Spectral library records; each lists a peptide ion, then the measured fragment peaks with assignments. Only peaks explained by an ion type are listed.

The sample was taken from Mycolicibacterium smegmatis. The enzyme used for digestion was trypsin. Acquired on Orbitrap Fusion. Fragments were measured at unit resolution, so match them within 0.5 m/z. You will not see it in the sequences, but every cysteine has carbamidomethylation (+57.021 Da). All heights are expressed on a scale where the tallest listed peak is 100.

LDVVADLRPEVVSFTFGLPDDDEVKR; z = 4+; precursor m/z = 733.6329
{120.23, 21} immonium F
{157.16, 7} y1-H2O
{175.13, 17} y1
{201.13, 19} a2
{211.12, 4} b2-H2O
{229.19, 42} b2
{286.20, 7} y2-NH3
{300.19, 8} a3
{328.21, 31} b3
{385.27, 7} y3-NH3
{399.29, 7} a4
{487.40, 85} y8(2+)
{531.34, 12} y4
{543.75, 10} y9(2+)
{572.32, 8} y10(2+)
{646.35, 14} y5
{708.38, 13} b7-H2O
{761.39, 14} y6
{876.45, 10} y7
{951.62, 6} a9
{971.28, 9} b18-H2O(2+)
{973.50, 100} y8
{974.46, 48} y8+i
{1143.60, 17} y10
{1144.56, 15} y10+i
{1290.69, 7} y11
{1291.63, 5} y11+i
{1306.75, 4} b12
Confidence in the match: 0.99

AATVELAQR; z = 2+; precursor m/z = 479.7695
{143.05, 65} b2
{157.08, 4} y1-H2O
{175.10, 30} y1
{226.17, 27} b3-H2O
{244.15, 28} b3
{286.10, 9} y2-NH3
{303.28, 8} y2
{325.18, 10} b4-H2O
{357.20, 13} y3-NH3
{374.27, 24} y3
{375.18, 6} y3+i
{470.26, 7} y4-NH3
{487.27, 47} y4
{488.22, 14} y4+i
{598.34, 14} y5-H2O
{616.35, 100} y5
{617.34, 19} y5+i
{715.37, 39} y6
{716.32, 10} y6+i
{766.34, 4} b8-H2O
{798.47, 4} y7-H2O
{816.49, 27} y7
{817.45, 8} y7+i
{887.50, 3} y8
Confidence in the match: 0.99

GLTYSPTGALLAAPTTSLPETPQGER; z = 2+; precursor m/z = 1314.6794
{136.07, 14} immonium Y
{157.11, 10} y1-H2O
{171.12, 16} b2
{175.10, 23} y1
{254.13, 25} b3-H2O
{272.12, 31} b3
{361.04, 17} y3
{504.20, 17} b5-H2O
{522.17, 14} b5
{586.36, 81} y5
{587.34, 25} y5+i
{619.29, 15} b6
{687.38, 47} y6
{720.38, 12} b7
{848.48, 13} b9
{913.53, 100} y8
{943.47, 19} b10-H2O
{944.58, 12} b10-H2O+i
{961.43, 18} b10
{1026.44, 27} y9
{1056.58, 9} b11-H2O
{1113.49, 26} y10
{1114.52, 18} y10+i
{1412.70, 81} y13
{1413.78, 62} y13+i
Confidence in the match: 0.99

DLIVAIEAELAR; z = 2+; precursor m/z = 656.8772
{157.07, 5} y1-H2O
{175.14, 17} y1
{201.11, 51} a2
{229.12, 71} b2
{246.10, 6} y2
{314.13, 5} a3
{342.16, 48} b3
{359.31, 12} y3
{413.25, 8} a4
{441.39, 9} b4
{484.29, 5} a5
{488.28, 10} y4
{512.27, 9} b5
{559.31, 24} y5
{560.19, 5} y5+i
{670.33, 3} y6-H2O
{688.37, 33} y6
{689.32, 7} y6+i
{726.43, 2} a7
{801.47, 44} y7
{802.39, 10} y7+i
{854.46, 4} y8-H2O
{872.44, 100} y8
{873.40, 21} y8+i
{971.51, 76} y9
{972.54, 20} y9+i
{1084.58, 11} y10
{1085.62, 2} y10+i
Confidence in the match: 0.99